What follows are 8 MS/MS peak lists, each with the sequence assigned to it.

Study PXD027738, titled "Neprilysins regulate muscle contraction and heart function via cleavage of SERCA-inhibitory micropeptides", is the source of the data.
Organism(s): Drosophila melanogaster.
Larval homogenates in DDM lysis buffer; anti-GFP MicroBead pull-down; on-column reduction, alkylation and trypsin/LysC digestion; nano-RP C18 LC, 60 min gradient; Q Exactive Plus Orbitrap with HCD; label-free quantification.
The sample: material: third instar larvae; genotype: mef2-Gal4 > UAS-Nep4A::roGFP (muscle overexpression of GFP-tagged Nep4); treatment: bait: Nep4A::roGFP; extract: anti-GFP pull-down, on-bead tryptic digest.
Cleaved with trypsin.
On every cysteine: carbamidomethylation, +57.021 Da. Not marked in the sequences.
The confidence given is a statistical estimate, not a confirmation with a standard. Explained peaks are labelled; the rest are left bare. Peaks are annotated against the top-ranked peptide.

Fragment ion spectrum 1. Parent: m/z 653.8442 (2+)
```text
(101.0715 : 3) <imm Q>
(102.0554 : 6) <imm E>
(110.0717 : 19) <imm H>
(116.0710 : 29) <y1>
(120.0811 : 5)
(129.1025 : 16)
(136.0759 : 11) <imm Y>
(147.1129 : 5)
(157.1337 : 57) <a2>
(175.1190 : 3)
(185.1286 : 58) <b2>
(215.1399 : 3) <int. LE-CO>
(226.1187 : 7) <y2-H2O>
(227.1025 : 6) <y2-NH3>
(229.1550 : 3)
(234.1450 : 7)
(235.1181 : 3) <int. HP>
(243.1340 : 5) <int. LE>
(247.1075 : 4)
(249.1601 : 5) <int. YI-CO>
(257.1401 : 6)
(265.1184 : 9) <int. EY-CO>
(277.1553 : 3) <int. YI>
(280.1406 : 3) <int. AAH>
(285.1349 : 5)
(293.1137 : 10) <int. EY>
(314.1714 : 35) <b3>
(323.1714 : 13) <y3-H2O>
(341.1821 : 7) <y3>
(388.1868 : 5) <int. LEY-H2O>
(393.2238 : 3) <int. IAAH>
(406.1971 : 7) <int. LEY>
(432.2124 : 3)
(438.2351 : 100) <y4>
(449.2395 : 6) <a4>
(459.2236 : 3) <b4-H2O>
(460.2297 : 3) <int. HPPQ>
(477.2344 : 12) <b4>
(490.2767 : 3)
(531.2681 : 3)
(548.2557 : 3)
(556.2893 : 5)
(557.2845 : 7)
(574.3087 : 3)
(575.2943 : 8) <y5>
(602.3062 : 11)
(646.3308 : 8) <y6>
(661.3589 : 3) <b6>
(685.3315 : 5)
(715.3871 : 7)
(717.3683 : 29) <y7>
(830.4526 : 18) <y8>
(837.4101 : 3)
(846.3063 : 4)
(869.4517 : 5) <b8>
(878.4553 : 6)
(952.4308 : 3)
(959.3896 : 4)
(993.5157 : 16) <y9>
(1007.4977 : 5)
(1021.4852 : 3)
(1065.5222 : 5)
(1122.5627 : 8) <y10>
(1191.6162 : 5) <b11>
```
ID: ALEYIAAHPPQP (almost certain, 99%)

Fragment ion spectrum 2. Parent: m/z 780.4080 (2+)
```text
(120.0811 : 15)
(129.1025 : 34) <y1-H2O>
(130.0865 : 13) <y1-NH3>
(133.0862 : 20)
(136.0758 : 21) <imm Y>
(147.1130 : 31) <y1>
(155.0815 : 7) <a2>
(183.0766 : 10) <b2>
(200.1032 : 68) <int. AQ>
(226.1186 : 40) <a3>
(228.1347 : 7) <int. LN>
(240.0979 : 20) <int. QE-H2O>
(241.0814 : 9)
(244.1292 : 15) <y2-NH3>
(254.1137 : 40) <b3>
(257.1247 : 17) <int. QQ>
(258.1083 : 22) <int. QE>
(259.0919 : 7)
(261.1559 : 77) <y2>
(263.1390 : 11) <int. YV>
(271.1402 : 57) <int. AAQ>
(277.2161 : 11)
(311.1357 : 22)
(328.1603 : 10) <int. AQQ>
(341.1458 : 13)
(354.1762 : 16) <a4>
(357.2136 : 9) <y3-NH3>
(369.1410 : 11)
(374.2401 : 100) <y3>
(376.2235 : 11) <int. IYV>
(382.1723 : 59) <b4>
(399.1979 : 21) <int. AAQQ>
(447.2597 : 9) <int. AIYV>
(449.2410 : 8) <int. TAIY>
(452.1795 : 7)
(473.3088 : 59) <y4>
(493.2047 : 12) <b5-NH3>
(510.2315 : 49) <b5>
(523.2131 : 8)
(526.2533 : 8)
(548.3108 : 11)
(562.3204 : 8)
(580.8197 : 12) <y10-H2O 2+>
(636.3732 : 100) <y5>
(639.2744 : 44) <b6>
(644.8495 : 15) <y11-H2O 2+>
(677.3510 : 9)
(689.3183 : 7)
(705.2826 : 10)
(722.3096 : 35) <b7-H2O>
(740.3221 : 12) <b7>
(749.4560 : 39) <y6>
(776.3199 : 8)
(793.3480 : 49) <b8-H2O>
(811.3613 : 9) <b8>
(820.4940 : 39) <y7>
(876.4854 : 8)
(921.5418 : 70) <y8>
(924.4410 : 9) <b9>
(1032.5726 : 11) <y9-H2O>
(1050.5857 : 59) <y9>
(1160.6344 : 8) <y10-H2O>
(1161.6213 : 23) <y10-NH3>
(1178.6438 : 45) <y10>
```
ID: (-17.03)-QAAQQETAIYVLNK (almost certain, 99%)

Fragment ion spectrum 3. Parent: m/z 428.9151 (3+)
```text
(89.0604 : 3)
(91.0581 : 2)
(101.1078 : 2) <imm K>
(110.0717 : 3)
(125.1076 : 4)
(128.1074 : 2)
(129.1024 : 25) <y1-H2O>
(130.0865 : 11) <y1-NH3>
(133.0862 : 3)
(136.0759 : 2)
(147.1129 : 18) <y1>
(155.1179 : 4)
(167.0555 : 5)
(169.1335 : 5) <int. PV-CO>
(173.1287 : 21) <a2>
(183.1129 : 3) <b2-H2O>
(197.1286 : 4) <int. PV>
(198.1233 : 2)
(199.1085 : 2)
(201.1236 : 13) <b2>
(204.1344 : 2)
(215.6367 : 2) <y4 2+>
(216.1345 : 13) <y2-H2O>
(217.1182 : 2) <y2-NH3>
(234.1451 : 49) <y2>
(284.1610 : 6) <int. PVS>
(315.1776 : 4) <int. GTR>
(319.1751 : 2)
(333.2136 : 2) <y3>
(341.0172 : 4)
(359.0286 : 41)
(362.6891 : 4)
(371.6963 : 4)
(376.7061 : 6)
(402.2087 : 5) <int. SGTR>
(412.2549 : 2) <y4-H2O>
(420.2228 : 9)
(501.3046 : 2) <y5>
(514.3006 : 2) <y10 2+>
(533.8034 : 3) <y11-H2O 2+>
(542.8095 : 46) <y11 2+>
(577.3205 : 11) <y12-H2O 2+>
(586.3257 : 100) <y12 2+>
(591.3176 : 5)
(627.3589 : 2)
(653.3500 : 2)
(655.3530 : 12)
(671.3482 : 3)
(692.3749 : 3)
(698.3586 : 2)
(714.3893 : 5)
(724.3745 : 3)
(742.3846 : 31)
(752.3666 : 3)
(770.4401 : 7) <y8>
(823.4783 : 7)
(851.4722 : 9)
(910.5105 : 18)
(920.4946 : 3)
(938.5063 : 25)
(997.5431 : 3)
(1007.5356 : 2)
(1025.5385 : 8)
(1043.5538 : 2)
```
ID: LSGTRPATAPVSK (almost certain, 99%)

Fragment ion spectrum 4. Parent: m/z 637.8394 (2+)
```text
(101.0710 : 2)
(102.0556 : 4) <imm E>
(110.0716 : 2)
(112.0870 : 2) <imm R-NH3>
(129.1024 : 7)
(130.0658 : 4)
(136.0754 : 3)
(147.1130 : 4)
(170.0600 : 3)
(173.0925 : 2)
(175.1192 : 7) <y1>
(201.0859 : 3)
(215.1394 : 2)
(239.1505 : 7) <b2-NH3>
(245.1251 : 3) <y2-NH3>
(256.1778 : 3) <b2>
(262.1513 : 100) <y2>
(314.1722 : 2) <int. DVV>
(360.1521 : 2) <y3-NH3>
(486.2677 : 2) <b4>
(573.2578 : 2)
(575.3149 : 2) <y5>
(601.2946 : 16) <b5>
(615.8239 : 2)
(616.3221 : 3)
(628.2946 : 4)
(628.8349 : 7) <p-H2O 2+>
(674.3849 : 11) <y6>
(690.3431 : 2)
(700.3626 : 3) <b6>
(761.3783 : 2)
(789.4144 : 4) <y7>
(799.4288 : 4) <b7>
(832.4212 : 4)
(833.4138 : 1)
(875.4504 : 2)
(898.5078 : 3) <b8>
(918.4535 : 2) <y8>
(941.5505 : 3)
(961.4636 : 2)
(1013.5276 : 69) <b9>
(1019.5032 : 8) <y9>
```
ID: VRTEDVVVDSR (almost certain, 99%)

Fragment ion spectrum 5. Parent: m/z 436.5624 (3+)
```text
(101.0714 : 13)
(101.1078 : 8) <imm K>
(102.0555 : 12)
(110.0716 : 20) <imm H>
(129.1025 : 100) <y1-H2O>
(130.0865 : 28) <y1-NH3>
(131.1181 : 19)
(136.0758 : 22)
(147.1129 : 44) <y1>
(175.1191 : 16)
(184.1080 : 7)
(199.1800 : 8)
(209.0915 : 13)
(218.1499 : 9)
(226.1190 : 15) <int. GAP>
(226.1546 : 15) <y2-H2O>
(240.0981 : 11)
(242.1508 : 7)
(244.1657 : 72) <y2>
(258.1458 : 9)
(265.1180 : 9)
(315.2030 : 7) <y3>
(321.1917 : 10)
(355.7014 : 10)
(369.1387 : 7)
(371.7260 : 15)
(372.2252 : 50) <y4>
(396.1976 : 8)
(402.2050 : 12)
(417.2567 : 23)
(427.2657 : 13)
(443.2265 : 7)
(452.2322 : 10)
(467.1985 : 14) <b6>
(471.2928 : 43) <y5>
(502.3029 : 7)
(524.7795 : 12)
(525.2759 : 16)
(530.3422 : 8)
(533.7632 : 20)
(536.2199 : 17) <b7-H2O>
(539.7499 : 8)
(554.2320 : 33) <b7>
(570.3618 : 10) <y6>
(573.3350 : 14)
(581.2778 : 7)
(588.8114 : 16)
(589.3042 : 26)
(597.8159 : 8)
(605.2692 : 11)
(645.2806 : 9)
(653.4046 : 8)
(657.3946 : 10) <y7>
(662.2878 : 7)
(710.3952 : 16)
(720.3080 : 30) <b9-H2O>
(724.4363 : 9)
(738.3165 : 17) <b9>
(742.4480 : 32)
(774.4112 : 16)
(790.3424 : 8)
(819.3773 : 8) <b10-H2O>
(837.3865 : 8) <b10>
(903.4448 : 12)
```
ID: SGGHGASPSVVGAPK (almost certain, 99%)

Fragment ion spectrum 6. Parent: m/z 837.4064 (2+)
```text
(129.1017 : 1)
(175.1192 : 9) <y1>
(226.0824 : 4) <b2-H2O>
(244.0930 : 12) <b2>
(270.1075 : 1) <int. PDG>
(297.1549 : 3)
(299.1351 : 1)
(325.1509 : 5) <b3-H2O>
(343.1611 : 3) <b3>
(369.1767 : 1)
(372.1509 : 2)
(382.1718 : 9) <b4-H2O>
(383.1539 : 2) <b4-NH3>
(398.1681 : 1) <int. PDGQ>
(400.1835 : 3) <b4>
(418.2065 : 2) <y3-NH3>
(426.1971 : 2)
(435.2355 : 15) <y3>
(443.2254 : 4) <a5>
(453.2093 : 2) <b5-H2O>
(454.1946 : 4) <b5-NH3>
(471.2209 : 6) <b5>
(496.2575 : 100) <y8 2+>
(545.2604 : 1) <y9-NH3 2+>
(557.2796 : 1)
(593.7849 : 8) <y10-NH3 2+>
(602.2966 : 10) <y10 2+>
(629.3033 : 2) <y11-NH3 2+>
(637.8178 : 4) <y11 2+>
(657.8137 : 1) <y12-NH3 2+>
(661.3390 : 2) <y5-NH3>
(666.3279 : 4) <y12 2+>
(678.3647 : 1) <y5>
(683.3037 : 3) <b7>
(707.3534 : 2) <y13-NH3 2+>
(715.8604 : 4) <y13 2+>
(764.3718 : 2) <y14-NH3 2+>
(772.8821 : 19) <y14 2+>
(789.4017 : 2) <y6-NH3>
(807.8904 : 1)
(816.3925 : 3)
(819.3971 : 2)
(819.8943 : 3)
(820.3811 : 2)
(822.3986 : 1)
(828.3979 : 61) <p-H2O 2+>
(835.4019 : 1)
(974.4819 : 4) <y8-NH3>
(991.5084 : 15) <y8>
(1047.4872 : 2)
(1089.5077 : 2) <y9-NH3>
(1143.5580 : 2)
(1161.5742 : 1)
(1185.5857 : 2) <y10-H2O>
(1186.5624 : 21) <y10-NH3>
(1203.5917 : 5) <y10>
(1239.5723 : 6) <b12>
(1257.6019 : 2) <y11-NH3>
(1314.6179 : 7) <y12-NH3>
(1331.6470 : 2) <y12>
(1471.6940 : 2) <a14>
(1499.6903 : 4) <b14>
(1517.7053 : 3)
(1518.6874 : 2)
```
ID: ENVGAPDGQQSRPYR (almost certain, 99%)

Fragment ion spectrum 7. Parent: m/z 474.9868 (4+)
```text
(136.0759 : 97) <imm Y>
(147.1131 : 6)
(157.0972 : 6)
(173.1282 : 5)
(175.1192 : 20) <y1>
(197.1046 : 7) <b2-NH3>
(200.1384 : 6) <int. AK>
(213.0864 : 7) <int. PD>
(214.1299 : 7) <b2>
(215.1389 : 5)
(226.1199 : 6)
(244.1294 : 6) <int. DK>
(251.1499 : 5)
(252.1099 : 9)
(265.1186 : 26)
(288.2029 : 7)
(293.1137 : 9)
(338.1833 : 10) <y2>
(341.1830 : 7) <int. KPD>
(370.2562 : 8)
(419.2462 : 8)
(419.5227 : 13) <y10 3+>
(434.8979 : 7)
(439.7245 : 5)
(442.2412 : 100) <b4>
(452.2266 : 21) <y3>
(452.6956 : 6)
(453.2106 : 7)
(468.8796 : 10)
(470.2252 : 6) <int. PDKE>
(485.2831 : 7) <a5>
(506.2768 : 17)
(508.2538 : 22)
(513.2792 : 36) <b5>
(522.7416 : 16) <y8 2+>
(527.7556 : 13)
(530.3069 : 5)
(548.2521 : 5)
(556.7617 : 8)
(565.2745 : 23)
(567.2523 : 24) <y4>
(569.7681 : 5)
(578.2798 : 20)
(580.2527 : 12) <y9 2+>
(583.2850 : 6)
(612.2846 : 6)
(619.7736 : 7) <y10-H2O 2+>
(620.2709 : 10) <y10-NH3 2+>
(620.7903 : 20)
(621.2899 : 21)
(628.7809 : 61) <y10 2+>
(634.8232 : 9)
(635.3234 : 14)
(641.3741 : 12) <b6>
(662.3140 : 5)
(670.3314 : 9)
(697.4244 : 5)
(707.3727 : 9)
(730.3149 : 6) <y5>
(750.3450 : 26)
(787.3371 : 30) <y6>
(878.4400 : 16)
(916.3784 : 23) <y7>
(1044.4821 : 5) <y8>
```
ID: GRLDAKPDKEGYDNYR (almost certain, 99%)

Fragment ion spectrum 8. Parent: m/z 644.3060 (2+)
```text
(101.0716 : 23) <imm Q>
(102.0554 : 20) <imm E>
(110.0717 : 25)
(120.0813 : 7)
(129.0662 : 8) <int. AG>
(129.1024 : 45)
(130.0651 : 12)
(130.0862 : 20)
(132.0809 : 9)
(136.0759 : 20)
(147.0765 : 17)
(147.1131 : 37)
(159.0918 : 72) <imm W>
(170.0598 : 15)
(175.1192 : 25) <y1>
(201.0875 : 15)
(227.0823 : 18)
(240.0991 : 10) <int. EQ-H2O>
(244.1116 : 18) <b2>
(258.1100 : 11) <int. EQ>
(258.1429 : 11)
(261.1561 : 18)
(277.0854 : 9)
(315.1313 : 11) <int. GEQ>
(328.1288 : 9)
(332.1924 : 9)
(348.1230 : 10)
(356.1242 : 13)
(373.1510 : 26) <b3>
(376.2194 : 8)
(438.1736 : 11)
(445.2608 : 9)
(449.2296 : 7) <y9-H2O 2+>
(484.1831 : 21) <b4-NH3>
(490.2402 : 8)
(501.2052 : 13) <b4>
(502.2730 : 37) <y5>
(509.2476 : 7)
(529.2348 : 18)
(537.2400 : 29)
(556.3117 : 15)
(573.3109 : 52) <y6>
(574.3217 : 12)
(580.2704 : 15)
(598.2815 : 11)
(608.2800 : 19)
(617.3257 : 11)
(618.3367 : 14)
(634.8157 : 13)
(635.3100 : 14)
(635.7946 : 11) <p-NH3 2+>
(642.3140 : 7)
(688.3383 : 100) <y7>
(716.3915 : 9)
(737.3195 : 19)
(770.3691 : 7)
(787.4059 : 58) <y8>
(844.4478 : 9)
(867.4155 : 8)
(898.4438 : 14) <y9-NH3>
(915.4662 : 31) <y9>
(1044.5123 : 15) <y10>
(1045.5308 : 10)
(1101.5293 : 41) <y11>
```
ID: WGEQVDAGAAQR (almost certain, 99%)